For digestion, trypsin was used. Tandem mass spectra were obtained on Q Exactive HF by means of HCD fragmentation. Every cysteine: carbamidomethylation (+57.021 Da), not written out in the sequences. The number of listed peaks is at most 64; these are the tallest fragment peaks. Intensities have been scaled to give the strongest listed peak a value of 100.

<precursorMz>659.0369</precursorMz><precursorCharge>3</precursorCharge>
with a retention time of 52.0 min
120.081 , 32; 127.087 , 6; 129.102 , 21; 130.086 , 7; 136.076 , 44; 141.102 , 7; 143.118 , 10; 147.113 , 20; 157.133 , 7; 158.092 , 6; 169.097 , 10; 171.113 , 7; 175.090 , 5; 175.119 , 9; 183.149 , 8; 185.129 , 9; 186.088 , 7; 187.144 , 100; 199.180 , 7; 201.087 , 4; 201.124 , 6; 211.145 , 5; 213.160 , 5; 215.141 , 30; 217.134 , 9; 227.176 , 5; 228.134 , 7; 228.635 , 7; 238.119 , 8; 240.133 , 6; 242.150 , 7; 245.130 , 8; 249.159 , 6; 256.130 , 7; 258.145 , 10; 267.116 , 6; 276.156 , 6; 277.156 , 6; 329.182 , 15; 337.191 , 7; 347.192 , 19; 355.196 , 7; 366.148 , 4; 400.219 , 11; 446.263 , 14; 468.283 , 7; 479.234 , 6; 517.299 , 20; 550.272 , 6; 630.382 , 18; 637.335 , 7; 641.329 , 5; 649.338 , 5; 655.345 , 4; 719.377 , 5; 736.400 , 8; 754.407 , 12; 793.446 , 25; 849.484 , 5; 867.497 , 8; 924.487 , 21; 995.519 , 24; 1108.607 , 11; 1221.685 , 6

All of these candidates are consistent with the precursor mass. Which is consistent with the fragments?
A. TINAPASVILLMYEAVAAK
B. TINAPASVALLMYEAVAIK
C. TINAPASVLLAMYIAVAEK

Answer: C
The counts of b and y ions that match are 10 for A, 10 for B and 17 for C.

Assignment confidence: firm
Annotation:
147.11	y1
276.16	y2
347.19	y3
446.26	y4
517.30	y5
630.38	y6
793.45	y7
924.49	y8
995.52	y9
1108.61	y10
1221.69	y11
215.14	b2
329.18	b3
400.22	b4
655.35	b7
754.41	b8
867.50	b9
129.10	y1-H2O
130.09	y1-NH3
258.15	y2-H2O
637.34	b7-H2O
736.40	b8-H2O
849.48	b9-H2O
187.14	a2
141.10	int AP-CO
143.12	int AV-CO
157.13	int LA-CO
158.09	int NA-CO
169.10	int AP
171.11	int AV
185.13	int LA
186.09	int NA
199.18	int LL-CO
201.09	int AE
213.16	int VL
227.18	int LL
228.13	int IN
238.12	int PAS-H2O
240.13	int APA
242.15	int AVA
249.16	int YI-CO
256.13	int PAS
277.16	int YI
355.20	int PASV
366.15	int AMY
468.28	int PASVL
479.23	int LAMY
136.08	immonium Y